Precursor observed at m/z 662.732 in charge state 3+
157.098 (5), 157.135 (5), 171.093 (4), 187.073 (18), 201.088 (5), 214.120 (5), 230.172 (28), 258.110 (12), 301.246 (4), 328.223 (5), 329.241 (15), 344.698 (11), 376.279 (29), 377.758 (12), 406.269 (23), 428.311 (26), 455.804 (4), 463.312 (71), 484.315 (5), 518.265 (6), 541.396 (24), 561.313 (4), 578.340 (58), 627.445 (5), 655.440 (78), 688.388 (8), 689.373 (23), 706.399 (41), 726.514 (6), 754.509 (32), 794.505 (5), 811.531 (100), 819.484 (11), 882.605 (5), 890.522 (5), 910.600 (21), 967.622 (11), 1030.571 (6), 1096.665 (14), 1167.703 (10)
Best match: (+229.16)-VVINVGVGEAIQN(+0.98)SK(+229.16)
Match probability: 99%
Modified residues: a TMT 6/10/11-plex tag on the N-terminus, deamidation on N13 and a TMT 6/10/11-plex tag on K15
Chemical formula: C82[13C]8H154N20[15N]2O27
Monoisotopic mass: 1985.1563 Da
Explained intensity: 91%
Cleavages seen: 14 of 14
Neutral mass: 1985.174 Da
Explained peaks:
  157.098 int(VG)
  187.073 int(GE)
  201.088 int(EA)
  214.120 int(NV)
  230.172 intact tag
  258.110 int(GEA)
  301.246 a1
  329.241 b1
  344.698 y4-H2O++
  376.279 y1
  428.311 b2
  463.312 y2
  541.396 b3
  561.313 y3-NH3
  578.340 y3
  627.445 a4
  655.440 b4
  688.388 y4-H2O
  689.373 y4-NH3
  706.399 y4
  726.514 a5
  754.509 b5
  794.505 b6-NH3
  811.531 b6
  819.484 y5
  882.605 a7
  890.522 y6
  910.600 b7
  967.622 b8
  1096.665 b9
  1167.703 b10

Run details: The origin of the sample is Desulfitobacterium hafniense DCB-2. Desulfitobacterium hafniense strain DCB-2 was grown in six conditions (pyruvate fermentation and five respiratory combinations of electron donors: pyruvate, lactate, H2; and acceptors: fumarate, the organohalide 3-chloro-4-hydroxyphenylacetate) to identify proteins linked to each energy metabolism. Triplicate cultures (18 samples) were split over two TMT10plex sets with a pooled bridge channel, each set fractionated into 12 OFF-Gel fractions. Sample details: strain: DCB-2; material: cells; extract: OFF-Gel peptide fraction; fraction: 01. The digest was prepared with trypsin. The spectra come from Orbitrap Fusion Lumos, and fragmentation was by HCD.